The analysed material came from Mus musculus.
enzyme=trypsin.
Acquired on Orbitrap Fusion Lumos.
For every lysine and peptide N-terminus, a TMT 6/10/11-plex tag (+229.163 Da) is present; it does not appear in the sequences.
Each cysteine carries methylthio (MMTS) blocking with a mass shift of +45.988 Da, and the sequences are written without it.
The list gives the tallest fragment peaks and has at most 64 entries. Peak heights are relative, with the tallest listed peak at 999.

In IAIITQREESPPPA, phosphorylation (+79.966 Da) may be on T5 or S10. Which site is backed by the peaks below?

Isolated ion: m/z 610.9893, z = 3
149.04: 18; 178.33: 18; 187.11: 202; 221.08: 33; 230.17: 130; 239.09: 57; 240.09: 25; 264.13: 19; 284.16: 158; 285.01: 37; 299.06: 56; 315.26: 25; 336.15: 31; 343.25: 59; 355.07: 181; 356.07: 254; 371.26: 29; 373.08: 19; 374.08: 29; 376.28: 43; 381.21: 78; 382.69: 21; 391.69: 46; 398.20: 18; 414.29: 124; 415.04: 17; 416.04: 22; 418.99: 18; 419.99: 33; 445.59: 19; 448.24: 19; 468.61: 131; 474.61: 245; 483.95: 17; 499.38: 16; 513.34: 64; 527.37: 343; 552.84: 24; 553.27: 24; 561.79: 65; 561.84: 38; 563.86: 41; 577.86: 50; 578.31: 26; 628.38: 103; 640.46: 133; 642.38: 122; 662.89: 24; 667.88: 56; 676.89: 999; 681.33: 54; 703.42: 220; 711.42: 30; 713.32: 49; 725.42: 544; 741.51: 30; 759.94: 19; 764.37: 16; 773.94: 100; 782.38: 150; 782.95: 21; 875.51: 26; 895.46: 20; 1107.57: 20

The ions b7(2+) at 513.34, b8(2+) at 577.86 and b9(2+) at 642.38 fit S10 and not T5. The site is S10, that is, IAIITQREES(ph)PPPA.

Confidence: 99%
Assignments: 187.11 (y2 +PA), 284.16 (y3 +P), 381.21 (y4 +P), 343.25 (b1 +I), 414.29 (b2 +A), 527.37 (b3 +I), 640.46 (b4 +I), 741.51 (b5 +T), 513.34 (b7(2+) +QR), 577.86 (b8(2+) +E), 642.38 (b9(2+) +E), 676.89 (b10-H3PO4(2+)), 725.42 (b11-H3PO4(2+)), 773.94 (b12-H3PO4(2+)), 315.26 (a1), 499.38 (a3), 230.17 (cleaved tag)